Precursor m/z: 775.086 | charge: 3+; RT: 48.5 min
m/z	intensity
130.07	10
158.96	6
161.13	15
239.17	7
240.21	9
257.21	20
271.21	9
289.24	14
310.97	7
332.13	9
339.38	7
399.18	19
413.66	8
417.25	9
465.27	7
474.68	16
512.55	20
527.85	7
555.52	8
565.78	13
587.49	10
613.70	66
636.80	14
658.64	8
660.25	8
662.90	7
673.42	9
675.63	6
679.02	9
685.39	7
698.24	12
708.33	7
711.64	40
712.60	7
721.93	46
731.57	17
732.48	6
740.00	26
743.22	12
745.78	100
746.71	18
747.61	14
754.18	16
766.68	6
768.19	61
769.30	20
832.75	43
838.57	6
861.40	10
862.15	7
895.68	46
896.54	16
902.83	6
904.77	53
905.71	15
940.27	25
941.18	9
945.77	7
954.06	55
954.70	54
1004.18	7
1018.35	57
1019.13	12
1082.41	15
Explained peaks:
161.13: y2 +AA
289.24: y3 +Q
417.25: y4 +Q
660.25: y7 +GSV
613.70: b11^2
711.64: b13^2 +PV
768.19: b14^2 +I
832.75: b15^2 +E
861.40: b16^2 +G
904.77: b17^2 +S
954.06: b18^2 +V
1018.35: b19^2 +Q
1082.41: b20^2 +Q
721.93: b20^3
745.78: b21^3 +A
271.21: y3-18
399.18: b3 or y4-18
512.55: b14^3 or b4
Suggested sequence: RIEIASRPSSQPVIEGSVQQAA, secure
Mods: none | Molecular formula: C98H167N31O34 | Calculated monoisotopic mass: 2322.2292 Da | Share of listed intensity explained: 53%

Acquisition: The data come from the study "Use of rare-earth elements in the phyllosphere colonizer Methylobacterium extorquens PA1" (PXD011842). The biological material was derived from Methylorubrum extorquens PA1. Recorded for this sample: strain: PA1; material: bacterial cells. Peptides were produced with trypsin as the protease. Spectra from Orbitrap Fusion, fragmentation method HCD. Fragments were measured at unit resolution, so match them within 0.5 m/z.